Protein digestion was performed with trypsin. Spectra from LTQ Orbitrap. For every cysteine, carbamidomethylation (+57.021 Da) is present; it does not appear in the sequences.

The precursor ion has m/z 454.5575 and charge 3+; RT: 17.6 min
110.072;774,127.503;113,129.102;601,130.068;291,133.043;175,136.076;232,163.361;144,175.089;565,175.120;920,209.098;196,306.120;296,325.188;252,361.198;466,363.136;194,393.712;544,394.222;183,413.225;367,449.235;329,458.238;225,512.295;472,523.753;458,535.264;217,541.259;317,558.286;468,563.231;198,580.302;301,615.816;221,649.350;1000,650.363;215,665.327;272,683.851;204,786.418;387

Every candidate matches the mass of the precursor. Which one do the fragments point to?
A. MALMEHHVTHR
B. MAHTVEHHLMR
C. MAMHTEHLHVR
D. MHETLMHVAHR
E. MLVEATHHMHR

A, sequence MALMEHHVTHR. Matched b and y ions: 10 for A, 3 for B, 3 for C, 2 for D and 2 for E.

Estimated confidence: very strong, 99%
Marked peaks:
ion	m/z
imm. H	110.072
a2+	175.089
y1+	175.120
y5++	325.188
y6++	393.712
y3+	413.225
y7-H2O++	449.235
y7++	458.238
y4+	512.295
y8++	523.753
y9++	580.302
y10++	615.816
y5+	649.350
y6+	786.418